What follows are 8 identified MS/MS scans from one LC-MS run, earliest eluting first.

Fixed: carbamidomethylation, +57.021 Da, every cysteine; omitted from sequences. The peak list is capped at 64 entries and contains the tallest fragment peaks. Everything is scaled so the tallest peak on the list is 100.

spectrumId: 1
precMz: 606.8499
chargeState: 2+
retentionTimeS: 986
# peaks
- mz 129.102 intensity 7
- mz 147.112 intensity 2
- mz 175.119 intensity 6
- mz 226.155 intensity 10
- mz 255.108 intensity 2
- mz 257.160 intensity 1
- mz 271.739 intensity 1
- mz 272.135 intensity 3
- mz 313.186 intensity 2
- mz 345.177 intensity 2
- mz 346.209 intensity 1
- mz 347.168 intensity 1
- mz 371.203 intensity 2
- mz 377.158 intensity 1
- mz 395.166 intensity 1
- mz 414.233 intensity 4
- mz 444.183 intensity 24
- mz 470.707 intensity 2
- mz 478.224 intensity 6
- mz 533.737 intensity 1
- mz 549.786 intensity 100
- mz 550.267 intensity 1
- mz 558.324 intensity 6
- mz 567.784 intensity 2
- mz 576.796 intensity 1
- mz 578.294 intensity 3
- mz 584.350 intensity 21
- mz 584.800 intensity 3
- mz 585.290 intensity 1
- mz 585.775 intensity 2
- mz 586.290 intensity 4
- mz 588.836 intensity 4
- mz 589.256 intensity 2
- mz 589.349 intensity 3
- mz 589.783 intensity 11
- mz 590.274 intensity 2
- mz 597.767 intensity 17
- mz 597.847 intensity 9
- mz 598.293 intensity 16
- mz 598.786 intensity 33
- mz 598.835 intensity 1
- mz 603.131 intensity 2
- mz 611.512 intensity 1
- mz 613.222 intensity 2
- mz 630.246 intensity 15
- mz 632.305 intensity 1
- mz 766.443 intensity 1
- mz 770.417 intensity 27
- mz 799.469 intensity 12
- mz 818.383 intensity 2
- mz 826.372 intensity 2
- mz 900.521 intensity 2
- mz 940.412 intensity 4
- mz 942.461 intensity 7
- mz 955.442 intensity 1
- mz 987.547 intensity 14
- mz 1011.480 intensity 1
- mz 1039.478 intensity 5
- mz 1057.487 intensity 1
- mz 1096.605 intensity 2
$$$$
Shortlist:
#1 PKSTPGSVIAQK (0.90)
Formula: C53H93N15O17
Intensity explained: 16%
Neutral mass: 1211.685 Da
Residues whose order the peaks leave open: P5-I9, A10-Q11
Annotation: y(1)-H2O 129.102; y(1) 147.112; b(2) 226.155; y(2)-H2O 257.160; b(3) 313.186; y(3) 346.209; b(4) 414.233; y(11)^2 558.324; prec-H2O^2 597.847; y(8) 799.469; y(9) 900.521; y(10) 987.547

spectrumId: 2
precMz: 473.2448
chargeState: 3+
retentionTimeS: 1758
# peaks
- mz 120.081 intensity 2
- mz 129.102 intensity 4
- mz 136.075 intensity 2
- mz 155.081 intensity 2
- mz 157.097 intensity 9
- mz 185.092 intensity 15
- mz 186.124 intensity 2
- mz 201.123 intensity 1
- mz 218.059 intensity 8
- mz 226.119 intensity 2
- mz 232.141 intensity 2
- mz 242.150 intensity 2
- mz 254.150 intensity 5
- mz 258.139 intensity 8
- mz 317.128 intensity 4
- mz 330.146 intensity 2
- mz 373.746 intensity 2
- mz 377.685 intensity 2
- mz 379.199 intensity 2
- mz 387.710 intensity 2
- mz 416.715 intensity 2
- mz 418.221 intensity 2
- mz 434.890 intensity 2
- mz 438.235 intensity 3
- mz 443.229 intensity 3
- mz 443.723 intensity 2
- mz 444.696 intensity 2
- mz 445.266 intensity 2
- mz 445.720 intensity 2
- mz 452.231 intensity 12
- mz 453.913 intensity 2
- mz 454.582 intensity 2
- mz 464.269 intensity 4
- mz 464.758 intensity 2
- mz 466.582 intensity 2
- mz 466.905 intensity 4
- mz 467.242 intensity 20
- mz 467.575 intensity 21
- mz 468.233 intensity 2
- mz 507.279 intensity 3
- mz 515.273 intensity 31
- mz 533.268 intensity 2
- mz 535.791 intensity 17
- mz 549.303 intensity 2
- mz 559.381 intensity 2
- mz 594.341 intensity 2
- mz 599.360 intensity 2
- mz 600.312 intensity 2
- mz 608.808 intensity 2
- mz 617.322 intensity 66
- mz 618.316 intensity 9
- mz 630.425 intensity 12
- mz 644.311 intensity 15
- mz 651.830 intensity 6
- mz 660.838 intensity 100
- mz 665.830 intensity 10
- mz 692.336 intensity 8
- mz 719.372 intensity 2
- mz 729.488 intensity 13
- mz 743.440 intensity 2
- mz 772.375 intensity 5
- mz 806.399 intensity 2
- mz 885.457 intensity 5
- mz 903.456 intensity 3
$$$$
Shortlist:
#1 PSYGKLQEPWGR (0.99)
Formula: C65H96N18O18
Intensity explained: 73%
Neutral mass: 1416.713 Da
Residues whose order the peaks leave open: G11-R12
Annotation: imm(Y) 136.075; a(2) 157.097; b(2) 185.092; internal GK 186.124; y(2) 232.141; internal LQ 242.150; y(4)^2 258.139; b(3)-H2O 330.146; y(6)-H2O^2 377.685; b(7)-NH3^2 379.199; b(7)^2 387.710; y(3) 418.221; y(7)^2 443.229; b(8)-NH3^2 443.723; b(8)^2 452.231; prec-H2O^3 467.242; prec-H2O^3 iso1 467.575; y(8)^2 507.279; y(4) 515.273; b(5) 533.268; y(9)^2 535.791; y(10)-NH3^2 608.808; y(10)^2 617.322; y(5) 644.311; y(11)-H2O^2 651.830; y(11)^2 660.838; y(6) 772.375; y(7) 885.457; b(8) 903.456

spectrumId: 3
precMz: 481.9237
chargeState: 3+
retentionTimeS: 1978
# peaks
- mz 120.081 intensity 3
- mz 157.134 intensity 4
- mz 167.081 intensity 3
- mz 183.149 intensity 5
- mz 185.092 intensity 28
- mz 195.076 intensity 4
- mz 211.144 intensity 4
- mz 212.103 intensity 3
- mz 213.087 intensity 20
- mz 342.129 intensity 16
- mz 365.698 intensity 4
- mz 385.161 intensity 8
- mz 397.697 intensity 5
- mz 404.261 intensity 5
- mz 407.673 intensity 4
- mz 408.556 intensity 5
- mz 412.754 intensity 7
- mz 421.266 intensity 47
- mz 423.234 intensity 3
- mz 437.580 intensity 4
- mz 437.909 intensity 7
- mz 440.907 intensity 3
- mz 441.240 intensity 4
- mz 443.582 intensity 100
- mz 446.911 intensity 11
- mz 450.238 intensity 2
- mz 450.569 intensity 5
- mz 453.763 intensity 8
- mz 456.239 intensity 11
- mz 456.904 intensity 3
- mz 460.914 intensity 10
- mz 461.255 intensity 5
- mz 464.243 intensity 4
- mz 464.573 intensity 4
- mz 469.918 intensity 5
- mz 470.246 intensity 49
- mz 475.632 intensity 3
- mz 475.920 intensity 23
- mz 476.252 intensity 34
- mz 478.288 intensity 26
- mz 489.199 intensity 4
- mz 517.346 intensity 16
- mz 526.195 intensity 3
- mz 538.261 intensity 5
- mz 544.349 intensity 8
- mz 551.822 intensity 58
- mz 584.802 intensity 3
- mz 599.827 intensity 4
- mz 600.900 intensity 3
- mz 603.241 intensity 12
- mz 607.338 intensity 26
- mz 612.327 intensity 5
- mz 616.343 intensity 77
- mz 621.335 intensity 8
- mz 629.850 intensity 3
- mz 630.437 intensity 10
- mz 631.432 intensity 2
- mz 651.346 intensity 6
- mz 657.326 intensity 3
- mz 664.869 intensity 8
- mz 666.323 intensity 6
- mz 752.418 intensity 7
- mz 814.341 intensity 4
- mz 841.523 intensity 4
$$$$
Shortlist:
#1 DPEFNPNLIRTK (0.99)
Formula: C64H102N18O20
Intensity explained: 67%
Neutral mass: 1442.749 Da
Residues whose order the peaks leave open: P6-N7, R10-K12
Annotation: imm(F) 120.081; a(2) 185.092; b(2)-H2O 195.076; internal NP 212.103; b(2) 213.087; b(3) 342.129; y(3) 404.261; y(7)-NH3^2 412.754; y(7)^2 421.266; y(11)^3 443.582; prec-H2O^3 475.920; prec-NH3^3 476.252; y(8)^2 478.288; b(4) 489.199; y(4) 517.346; y(9)^2 551.822; b(5) 603.241; y(10)-H2O^2 607.338; y(10)^2 616.343; y(11)^2 664.869; b(7) 814.341; y(7) 841.523

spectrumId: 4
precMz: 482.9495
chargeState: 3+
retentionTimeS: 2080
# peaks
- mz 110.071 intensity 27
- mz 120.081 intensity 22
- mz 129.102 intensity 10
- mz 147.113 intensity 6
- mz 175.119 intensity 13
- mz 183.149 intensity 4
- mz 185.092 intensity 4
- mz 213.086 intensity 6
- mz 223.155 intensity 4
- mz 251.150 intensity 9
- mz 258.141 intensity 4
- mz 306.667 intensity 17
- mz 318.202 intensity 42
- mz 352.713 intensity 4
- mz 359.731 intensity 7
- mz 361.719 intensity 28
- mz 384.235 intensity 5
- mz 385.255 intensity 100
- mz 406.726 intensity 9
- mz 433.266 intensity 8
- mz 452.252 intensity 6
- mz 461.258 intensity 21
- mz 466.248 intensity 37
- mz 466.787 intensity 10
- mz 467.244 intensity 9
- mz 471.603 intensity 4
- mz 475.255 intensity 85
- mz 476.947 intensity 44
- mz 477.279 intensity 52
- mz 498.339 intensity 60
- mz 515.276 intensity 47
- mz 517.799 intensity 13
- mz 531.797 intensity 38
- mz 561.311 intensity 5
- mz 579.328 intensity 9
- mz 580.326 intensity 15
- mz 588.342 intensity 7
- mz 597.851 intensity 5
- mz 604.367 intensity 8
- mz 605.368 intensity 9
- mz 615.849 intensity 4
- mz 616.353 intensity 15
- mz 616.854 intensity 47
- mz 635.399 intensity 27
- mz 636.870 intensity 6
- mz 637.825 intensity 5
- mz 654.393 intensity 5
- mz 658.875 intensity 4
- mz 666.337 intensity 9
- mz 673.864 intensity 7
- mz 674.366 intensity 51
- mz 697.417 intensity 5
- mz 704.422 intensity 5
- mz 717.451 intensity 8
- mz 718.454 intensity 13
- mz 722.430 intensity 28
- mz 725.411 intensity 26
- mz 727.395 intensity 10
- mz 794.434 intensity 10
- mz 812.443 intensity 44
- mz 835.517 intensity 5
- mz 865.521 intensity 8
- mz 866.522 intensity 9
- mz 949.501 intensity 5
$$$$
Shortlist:
#1 NRLMPLSHLPLR (0.99)
Formula: C64H111N21O15S
Intensity explained: 69%
Neutral mass: 1445.827 Da
Residues whose order the peaks leave open: N1-L3
Annotation: imm(H) 110.071; y(1) 175.119; internal HL-CO 223.155; internal HL 251.150; b(4)^2 258.141; b(5)^2 306.667; y(5)^2 318.202; y(6)-H2O^2 352.713; y(6)^2 361.719; b(3) 384.235; y(3) 385.255; b(7)^2 406.726; b(8)-H2O^2 466.248; y(8)^2 466.787; b(8)^2 475.255; prec-H2O^3 476.947; prec-NH3^3 477.279; y(4) 498.339; b(4) 515.276; b(9)^2 531.797; b(10)^2 580.326; y(5) 635.399; b(11)^2 636.870; a(6) 697.417; y(6)-H2O 704.422; y(6) 722.430; b(6) 725.411; b(7)-H2O 794.434; b(7) 812.443; y(7) 835.517; b(8) 949.501

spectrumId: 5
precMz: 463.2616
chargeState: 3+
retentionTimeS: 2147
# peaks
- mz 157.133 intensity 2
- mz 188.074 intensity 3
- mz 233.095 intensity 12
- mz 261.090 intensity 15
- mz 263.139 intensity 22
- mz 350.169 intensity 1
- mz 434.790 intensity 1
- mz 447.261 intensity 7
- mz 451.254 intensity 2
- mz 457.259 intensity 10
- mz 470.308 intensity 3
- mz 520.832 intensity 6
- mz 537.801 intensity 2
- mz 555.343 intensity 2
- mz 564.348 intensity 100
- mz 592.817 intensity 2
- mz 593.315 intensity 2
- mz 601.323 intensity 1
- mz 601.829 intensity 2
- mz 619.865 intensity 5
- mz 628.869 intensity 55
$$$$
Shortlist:
#1 MESTALLRTLPR (0.90)
Formula: C59H106N18O18S
Intensity explained: 82%
Neutral mass: 1386.763 Da
Residues whose order the peaks leave open: L6-R12
Annotation: a(2) 233.095; b(2) 261.090; y(7)^2 434.790; prec-H2O^3 457.259; y(8)^2 470.308; y(9)^2 520.832; y(10)-H2O^2 555.343; y(10)^2 564.348; y(11)-H2O^2 619.865; y(11)^2 628.869

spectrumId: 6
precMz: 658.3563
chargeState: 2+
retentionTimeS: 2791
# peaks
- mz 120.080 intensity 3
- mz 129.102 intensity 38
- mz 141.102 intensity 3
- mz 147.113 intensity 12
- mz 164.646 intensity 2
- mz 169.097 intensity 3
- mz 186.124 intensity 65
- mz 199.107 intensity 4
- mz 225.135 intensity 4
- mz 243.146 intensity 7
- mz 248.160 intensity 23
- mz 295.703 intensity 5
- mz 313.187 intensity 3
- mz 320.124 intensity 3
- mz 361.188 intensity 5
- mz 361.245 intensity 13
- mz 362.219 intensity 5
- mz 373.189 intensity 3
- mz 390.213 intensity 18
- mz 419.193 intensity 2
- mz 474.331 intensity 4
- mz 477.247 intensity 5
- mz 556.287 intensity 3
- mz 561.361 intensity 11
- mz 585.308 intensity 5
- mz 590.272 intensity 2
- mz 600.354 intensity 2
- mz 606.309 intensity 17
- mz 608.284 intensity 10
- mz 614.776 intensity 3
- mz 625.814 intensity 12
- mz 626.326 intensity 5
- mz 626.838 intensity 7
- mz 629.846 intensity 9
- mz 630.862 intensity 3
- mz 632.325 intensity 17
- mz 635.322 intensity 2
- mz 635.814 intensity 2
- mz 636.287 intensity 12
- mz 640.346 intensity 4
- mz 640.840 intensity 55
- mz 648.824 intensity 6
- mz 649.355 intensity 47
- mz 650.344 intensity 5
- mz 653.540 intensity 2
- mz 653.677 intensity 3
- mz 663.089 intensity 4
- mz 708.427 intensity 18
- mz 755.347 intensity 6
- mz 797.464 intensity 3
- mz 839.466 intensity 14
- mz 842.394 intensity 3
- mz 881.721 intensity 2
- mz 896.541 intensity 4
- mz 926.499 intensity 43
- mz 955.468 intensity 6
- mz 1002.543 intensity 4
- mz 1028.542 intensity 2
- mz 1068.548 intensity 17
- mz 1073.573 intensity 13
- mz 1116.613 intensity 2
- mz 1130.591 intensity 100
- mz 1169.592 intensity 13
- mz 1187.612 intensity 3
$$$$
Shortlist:
#1 GKGFSMFSILTK (0.99)
Formula: C61H98N14O16S
Intensity explained: 71%
Neutral mass: 1314.698 Da
Residues whose order the peaks leave open: none
Annotation: imm(F) 120.080; y(1)-H2O 129.102; y(1) 147.113; b(2)-NH3 169.097; b(2) 186.124; b(3)-H2O 225.135; b(3) 243.146; y(2) 248.160; y(3) 361.245; a(4) 362.219; b(4)-NH3 373.189; b(4) 390.213; y(4) 474.331; b(5) 477.247; y(5) 561.361; b(11)^2 585.308; b(6)-H2O 590.272; b(6) 608.284; y(11)^2 629.846; prec-H2O^2 649.355; y(6) 708.427; b(7) 755.347; y(7) 839.466; b(8) 842.394; y(8) 926.499; b(9) 955.468; b(10) 1068.548; y(9) 1073.573; y(10) 1130.591; b(11) 1169.592

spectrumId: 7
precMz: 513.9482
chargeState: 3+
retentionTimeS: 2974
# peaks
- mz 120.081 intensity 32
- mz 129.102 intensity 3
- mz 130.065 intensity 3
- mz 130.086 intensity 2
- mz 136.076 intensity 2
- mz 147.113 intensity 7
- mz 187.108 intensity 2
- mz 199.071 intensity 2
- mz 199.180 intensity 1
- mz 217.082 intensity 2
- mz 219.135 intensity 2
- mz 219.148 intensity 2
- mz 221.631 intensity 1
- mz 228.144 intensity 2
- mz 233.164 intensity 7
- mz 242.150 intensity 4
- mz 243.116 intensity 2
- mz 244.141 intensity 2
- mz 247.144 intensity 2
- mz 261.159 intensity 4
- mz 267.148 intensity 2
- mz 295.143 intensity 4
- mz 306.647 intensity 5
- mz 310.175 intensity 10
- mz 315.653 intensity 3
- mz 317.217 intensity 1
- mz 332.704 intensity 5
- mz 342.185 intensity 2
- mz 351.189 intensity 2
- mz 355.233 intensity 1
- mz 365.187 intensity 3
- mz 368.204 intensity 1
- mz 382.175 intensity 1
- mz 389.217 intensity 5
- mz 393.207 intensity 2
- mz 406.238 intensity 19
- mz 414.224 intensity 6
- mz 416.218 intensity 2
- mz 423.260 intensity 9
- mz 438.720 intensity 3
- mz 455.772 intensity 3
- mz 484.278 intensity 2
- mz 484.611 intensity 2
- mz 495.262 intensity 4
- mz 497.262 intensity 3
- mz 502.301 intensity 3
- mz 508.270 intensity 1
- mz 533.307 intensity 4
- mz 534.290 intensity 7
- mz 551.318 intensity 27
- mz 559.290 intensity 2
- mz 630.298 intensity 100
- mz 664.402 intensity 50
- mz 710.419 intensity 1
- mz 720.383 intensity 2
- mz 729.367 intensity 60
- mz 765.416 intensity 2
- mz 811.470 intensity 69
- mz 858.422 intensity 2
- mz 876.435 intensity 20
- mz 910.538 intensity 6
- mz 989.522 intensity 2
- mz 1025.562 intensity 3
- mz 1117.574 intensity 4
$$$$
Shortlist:
#1 RAWTDVFLQIYK (0.99)
Formula: C74H110N18O18
Intensity explained: 93%
Neutral mass: 1538.823 Da
Residues whose order the peaks leave open: R1-A2
Annotation: imm(F) 120.081; y(1)-H2O 129.102; y(1)-NH3 130.086; imm(Y) 136.076; y(1) 147.113; internal TD-H2O 199.071; internal TD 217.082; internal VF-CO 219.148; b(2) 228.144; internal FL-CO 233.164; internal LQ 242.150; internal VF 247.144; internal FL 261.159; b(5)-H2O^2 306.647; y(2) 310.175; b(5)^2 315.653; y(5)^2 332.704; internal LQI 355.233; b(6)^2 365.187; internal FLQ 389.217; y(6)^2 406.238; b(3) 414.224; y(3) 423.260; b(7)^2 438.720; y(7)^2 455.772; b(8)^2 495.262; b(4)-H2O 497.262; internal FLQI 502.301; prec-NH3^3 508.270; y(4)-H2O 533.307; y(4)-NH3 534.290; y(4) 551.318; b(9)^2 559.290; b(5) 630.298; y(5) 664.402; b(6) 729.367; y(6) 811.470; b(7)-H2O 858.422; b(7) 876.435; y(7) 910.538; b(8) 989.522; y(8) 1025.562; b(9) 1117.574

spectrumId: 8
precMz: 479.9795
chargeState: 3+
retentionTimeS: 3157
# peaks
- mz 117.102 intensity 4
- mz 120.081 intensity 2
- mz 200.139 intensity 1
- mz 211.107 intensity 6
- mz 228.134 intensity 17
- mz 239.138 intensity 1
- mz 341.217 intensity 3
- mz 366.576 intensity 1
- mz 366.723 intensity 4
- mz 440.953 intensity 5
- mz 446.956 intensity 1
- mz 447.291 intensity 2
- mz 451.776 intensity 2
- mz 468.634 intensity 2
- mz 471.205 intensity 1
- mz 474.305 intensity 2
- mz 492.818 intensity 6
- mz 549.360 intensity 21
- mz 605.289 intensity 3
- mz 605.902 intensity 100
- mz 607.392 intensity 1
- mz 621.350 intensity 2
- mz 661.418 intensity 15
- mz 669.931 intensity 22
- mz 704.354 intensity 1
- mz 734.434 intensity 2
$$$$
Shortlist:
#1 VQLLNLLVTRLR (0.90)
Formula: C65H120N20O16
Intensity explained: 87%
Neutral mass: 1436.917 Da
Residues whose order the peaks leave open: N5-R12
Annotation: a(2) 200.139; b(2)-NH3 211.107; b(2) 228.134; b(3) 341.217; y(9)^3 366.576; y(11)^3 446.956; y(11)^3 iso1 447.291; prec-NH3^3 474.305; y(8)^2 492.818; y(9)^2 549.360; y(10)^2 605.902; y(11)-NH3^2 661.418; y(11)^2 669.931

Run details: Sample conditions: run type: standard. Precursors were fragmented using HCD. Origin: chemical peptide synthesis.